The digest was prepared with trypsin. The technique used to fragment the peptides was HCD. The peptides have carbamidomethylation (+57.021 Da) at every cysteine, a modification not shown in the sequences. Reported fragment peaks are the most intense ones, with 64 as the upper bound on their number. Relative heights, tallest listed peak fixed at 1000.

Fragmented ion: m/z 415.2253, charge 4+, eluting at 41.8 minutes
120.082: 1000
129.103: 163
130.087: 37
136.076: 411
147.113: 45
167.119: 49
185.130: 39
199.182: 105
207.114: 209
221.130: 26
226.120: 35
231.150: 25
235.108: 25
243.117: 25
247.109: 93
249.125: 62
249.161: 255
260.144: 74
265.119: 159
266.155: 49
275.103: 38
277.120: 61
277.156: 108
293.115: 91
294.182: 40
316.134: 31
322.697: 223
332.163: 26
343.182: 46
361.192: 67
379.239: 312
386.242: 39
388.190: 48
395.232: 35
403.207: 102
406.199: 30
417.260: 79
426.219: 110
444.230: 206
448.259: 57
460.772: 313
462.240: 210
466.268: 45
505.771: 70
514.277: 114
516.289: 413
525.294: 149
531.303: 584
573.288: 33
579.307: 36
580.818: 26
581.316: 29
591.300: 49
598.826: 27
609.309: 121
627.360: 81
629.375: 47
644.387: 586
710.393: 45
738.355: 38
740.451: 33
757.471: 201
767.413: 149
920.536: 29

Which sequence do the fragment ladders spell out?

The precursor m/z of 415.2253 at charge 4+ translates to a neutral mass of 1656.872 Da.

y fragments, read from the C-terminus, starting with one water and one proton (19.018):
y1 147.113: +128.095 = K
y3 417.260: +270.147 = a gap that may be N + R (this step gives no order)
y4 531.303: +114.043 = N
y5 644.387: +113.084 = L/I
y6 757.471: +113.084 = L/I
y7 920.536: +163.065 = Y
The last y ion falls 737.34 short of MH+, which corresponds to a gap of unknown composition

b ions read from the N-terminal end; the starting point is a proton (1.007):
b2 260.144: +259.137 = a gap that may be K + M (this step gives no order)
b3 361.192: +101.048 = T
b4 462.240: +101.048 = T
b5 609.309: +147.069 = F
b6 738.355: +129.046 = E

From these steps alone: [gap 259.137]TTFEYLLN[gap 270.147]K. Each L may be isoleucine.

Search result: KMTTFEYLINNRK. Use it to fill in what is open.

KM accounts for the 259.137 gap (calc. 259.135).
NR accounts for the 270.147 gap (calc. 270.144).
Its calculated mass is 1656.866 Da, and the precursor gives 1656.872.

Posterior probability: 0.99
Fragment annotation: 147.113 y1, 417.260 y3, 531.303 y4, 266.155 y4^2+, 644.387 y5, 322.697 y5^2+, 757.471 y6, 379.239 y6^2+, 920.536 y7, 460.772 y7^2+, 525.294 y8^2+, 598.826 y9^2+, 260.144 b2, 361.192 b3, 462.240 b4, 609.309 b5, 738.355 b6, 129.103 y1-18, 130.087 y1-17, 514.277 y4-17, 627.360 y5-17, 740.451 y6-17, 516.289 y8-18^2+, 243.117 b2-17, 343.182 b3-18, 444.230 b4-18, 591.300 b5-18, 581.316 a5, 221.130 internal-TF-28, 249.125 internal-TF, 249.161 internal-YL-28, 265.119 internal-EY-28, 275.103 internal-EY-18, 277.120 internal-FE, 277.156 internal-YL, 293.115 internal-EY, 388.190 internal-EYL-18, 406.199 internal-EYL, 120.082 F immonium, 136.076 Y immonium